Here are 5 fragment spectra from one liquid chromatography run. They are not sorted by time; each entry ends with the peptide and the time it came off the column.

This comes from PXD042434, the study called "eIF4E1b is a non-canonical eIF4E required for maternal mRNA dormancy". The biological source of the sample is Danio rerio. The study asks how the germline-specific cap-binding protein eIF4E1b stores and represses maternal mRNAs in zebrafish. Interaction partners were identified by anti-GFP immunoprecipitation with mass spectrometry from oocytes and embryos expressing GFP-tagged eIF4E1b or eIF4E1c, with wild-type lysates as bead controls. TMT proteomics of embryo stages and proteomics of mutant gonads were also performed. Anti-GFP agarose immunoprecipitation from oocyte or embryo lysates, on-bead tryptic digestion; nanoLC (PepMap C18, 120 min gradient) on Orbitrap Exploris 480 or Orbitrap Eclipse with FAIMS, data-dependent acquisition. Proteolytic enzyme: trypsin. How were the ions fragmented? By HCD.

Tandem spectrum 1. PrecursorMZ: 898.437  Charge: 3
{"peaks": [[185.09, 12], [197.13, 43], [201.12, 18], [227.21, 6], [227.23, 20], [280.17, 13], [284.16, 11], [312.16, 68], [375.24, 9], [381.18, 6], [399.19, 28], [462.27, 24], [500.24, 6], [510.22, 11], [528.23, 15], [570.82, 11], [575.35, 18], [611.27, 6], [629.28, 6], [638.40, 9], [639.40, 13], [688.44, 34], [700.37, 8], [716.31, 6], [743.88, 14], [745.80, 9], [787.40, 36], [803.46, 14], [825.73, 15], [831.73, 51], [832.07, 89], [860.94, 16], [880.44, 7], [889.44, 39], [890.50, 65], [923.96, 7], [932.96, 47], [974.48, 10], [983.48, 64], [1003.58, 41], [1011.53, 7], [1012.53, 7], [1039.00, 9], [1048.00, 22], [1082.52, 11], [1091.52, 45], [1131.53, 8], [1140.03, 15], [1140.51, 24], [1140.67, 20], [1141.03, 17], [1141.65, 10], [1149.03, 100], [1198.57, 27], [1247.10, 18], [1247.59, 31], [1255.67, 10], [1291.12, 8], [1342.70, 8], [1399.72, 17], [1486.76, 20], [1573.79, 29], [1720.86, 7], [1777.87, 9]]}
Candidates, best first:
  ISPVDSETSGFSSGSDHLSDLLSSLR: confident
Fragment assignments:
185.09: internal SP
197.13: internal PV
201.12: b2
280.17: b3-H2O
284.16: internal SPV
312.16: internal PVD
375.24: y3
399.19: internal SPVD
462.27: y4
528.23: internal PVDSE
570.82: y10 2+
575.35: y5
629.28: internal PVDSET
688.44: y6
700.37: y13 2+
743.88: y14 2+
787.40: y15 2+
803.46: y7
831.73: y24 3+
832.07: y24 3+ isotope
860.94: y16 2+
880.44: y17-H2O 2+
889.44: y17 2+
890.50: y8
923.96: y18-H2O 2+
932.96: y18 2+
974.48: y19-H2O 2+
983.48: y19 2+
1003.58: y9
1039.00: y20-H2O 2+
1048.00: y20 2+
1082.52: y21-H2O 2+
1091.52: y21 2+
1140.03: y22-H2O 2+
1149.03: y22 2+
1198.57: y23 2+
1247.10: y24 2+
1247.59: y24 2+ isotope
1255.67: y11
1342.70: y12
1399.72: y13
1486.76: y14
1573.79: y15
1720.86: y16
1777.87: y17
Retention time: 106.3 min

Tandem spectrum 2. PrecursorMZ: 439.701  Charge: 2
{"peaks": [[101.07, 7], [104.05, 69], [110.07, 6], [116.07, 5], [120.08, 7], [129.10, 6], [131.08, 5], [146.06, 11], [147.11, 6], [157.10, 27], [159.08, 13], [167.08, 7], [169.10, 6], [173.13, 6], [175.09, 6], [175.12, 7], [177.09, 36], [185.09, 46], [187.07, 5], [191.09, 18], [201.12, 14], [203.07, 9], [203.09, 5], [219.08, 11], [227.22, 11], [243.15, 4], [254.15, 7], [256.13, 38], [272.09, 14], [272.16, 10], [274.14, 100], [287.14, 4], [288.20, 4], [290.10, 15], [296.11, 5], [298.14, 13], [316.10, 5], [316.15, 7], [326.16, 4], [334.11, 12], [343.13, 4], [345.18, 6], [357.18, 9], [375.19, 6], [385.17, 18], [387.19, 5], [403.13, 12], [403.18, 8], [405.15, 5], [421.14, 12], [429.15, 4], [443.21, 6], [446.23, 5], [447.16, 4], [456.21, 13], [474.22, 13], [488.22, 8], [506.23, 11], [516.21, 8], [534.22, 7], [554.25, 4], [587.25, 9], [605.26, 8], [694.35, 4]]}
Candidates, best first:
  MSDSLAPSA: confident
Fragment assignments:
104.05: immonium M
157.10: internal PS-CO
159.08: y2-H2O
167.08: internal PS-H2O
169.10: internal AP
173.13: internal SL-CO
177.09: y2
185.09: internal PS
191.09: a2
201.12: internal SL
203.07: internal SD
219.08: b2
254.15: internal SLA-H2O
256.13: y3-H2O
272.09: internal SDS-H2O
272.16: internal SLA
274.14: y3
290.10: internal SDS
298.14: internal DSL-H2O
316.10: b3-H2O
316.15: internal DSL
334.11: b3
345.18: y4
387.19: internal DSLA
403.13: b4-H2O
403.18: internal SDSL
421.14: b4
506.23: a5
516.21: b5-H2O
534.22: b5
587.25: b6-H2O
605.26: b6
Retention time: 50.5 min

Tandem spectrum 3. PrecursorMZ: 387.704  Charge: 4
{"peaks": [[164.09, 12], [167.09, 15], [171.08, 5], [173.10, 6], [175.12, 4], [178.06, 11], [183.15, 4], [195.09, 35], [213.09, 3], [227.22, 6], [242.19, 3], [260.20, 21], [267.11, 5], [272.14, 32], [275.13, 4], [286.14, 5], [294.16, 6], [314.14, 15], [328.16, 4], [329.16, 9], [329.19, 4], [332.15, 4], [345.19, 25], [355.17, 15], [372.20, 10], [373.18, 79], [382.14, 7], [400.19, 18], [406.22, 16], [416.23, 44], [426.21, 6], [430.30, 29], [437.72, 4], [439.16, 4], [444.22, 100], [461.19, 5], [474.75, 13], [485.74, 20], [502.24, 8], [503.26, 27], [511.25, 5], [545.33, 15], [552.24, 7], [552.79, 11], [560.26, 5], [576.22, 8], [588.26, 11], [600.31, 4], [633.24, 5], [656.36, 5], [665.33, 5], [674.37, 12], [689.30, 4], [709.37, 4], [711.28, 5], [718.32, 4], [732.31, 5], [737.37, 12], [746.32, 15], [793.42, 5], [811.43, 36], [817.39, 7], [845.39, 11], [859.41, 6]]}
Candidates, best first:
  RDTAVGHHEN(+0.98)GLLK: confident
Fragment assignments:
167.09: internal GH-CO
195.09: internal GH
242.19: y2-H2O
260.20: y2
267.11: internal HE
272.14: b2
275.13: internal HH
286.14: internal N(+0.98)GL
294.16: internal VGH
332.15: internal GHH
345.19: a3
355.17: b3-H2O
373.18: b3
382.14: internal HEN(+0.98)
406.22: y7 2+
416.23: a4
426.21: b4-H2O
430.30: y4
437.72: b8 2+
439.16: internal HEN(+0.98)G
444.22: b4
461.19: internal GHHE
474.75: y8 2+
502.24: b9 2+
503.26: y9 2+
545.33: y5
552.79: y10 2+
588.26: b11 2+
600.31: b6
656.36: y6-H2O
674.37: y6
709.37: a7
737.37: b7
793.42: y7-H2O
811.43: y7
Retention time: 18.6 min

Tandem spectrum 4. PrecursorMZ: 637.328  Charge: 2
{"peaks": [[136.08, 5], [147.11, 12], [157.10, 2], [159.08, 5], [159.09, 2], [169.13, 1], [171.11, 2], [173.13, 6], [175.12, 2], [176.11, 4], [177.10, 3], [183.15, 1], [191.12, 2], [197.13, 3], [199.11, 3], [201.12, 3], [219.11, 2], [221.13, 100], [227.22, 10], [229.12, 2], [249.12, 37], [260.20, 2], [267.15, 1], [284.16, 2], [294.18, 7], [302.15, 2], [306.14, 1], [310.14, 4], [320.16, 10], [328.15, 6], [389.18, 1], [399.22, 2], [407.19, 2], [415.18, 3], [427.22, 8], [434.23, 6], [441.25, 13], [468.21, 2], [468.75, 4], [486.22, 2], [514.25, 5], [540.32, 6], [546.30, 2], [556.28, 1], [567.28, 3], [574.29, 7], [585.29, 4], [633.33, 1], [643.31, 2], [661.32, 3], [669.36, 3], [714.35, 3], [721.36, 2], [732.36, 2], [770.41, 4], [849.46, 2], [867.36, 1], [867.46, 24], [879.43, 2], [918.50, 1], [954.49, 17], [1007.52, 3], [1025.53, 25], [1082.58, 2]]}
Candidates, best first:
  TFASPTEVFFK: confident
Fragment assignments:
147.11: y1
159.08: internal AS
171.11: internal PT-CO
191.12: internal FA-CO
199.11: internal PT
201.12: internal EV-CO
219.11: internal FA
221.13: a2
229.12: internal EV
249.12: b2
294.18: y2
302.15: b3-H2O
306.14: internal FAS
310.14: internal PTE-H2O
320.16: b3
328.15: internal PTE
389.18: b4-H2O
407.19: b4
415.18: internal SPTE
427.22: internal PTEV
434.23: y7 2+
441.25: y3
468.75: y8-H2O 2+
540.32: y4
574.29: internal PTEVF
669.36: y5
721.36: internal PTEVFF
770.41: y6
849.46: y7-H2O
867.46: y7
954.49: y8
1007.52: y9-H2O
1025.53: y9
Retention time: 87.5 min

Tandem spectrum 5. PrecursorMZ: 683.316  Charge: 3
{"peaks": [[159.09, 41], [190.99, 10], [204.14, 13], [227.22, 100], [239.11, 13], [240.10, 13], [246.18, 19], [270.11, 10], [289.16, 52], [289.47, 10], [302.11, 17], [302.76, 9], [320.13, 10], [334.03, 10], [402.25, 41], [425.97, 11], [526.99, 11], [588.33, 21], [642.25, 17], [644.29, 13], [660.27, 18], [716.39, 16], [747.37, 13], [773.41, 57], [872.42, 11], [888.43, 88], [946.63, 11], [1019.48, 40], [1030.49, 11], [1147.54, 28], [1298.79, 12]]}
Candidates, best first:
  WDAESAIQQMN(+0.98)GQWLGGR: confident
Fragment assignments:
159.09: immonium W
289.16: y3
302.11: b2
402.25: y4
588.33: y5
642.25: b6-H2O
660.27: b6
716.39: y6
773.41: y7
888.43: y8
1019.48: y9
1147.54: y10
Retention time: 110.5 min